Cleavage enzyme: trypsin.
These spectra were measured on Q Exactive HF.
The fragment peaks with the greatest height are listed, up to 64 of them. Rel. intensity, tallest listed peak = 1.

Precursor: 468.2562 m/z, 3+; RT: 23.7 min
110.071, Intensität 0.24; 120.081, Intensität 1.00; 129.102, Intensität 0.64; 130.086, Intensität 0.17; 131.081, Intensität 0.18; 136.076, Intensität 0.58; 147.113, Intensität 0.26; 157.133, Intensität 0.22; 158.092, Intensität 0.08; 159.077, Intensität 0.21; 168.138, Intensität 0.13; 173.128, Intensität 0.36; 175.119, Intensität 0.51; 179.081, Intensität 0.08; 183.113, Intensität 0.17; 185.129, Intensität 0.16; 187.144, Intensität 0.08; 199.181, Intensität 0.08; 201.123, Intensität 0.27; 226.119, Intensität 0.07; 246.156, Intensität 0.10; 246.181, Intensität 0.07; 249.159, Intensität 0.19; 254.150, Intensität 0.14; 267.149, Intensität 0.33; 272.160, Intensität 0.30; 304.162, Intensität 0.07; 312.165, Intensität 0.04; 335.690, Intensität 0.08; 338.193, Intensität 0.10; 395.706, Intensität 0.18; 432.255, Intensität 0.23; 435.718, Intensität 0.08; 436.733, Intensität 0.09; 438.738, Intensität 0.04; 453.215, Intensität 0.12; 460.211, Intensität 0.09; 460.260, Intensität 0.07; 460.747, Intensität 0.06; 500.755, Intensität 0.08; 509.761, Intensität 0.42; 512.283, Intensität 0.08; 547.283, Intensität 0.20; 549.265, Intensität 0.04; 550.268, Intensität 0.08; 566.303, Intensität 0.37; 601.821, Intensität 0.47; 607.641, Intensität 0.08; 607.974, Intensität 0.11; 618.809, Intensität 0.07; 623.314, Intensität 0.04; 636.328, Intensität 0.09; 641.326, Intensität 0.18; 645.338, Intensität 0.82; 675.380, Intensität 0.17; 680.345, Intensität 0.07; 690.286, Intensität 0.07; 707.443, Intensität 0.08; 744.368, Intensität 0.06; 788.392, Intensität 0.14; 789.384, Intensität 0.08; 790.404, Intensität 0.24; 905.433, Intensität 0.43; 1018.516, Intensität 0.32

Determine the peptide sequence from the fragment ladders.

The neutral mass is 1401.747 Da for the 3+ precursor at m/z 468.2562.

Reading from the C-terminal end, the y series starts at water plus a proton (19.018):
y1 175.119: +156.101 = R
y2 304.162: +129.043 = E
y3 432.255: +128.093 = K
y4 547.283: +115.028 = D
y5 675.380: +128.097 = K
y6 790.404: +115.024 = D
y7 905.433: +115.029 = D
y8 1018.516: +113.083 = L/I
From the last y ion up to MH+: 384.24 = an unread stretch

b-ion series, N-terminus onward, starting at 1.007 (a proton):
b2 201.123: +200.116 = a gap that fits L/I + S, or T + V (order open)
b3 272.160: +71.037 = A

From b 272.160, y 1018.516 and the neutral mass: 113.09 = L/I

Putting the steps together: {200.116}ALLDDKDKER. This is not a full sequence. Mass does not tell L from I, so L stands for either.

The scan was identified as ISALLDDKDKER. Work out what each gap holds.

Gap 200.116 -> IS (200.116)
Calculated mass 1401.746 Da; observed 1401.747 Da.

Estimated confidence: 0.99
Interpreted peaks: y1 = 175.119; y2 = 304.162; y3 = 432.255; y4 = 547.283; y5 = 675.380; y5 2+ = 338.193; y6 = 790.404; y6 2+ = 395.706; y7 = 905.433; y7 2+ = 453.215; y8 = 1018.516; y8 2+ = 509.761; y9 2+ = 566.303; y10 2+ = 601.821; y11 2+ = 645.338; b2 = 201.123; b3 = 272.160; y1-NH3 = 158.092; y8-H2O 2+ = 500.755; y11-H2O 2+ = 636.328; b2-H2O = 183.113; b3-H2O = 254.150; a2 = 173.128; internal SA-CO = 131.081; internal AL-CO = 157.133; internal SA = 159.077; internal AL = 185.129
Probable co-eluting peptide: FFEHEVK, charge 2, m/z 468.23; its peaks: y1 = 147.113; y2 = 246.181; y4 = 512.283; y5 = 641.326; b5 = 690.286; y6 = 788.392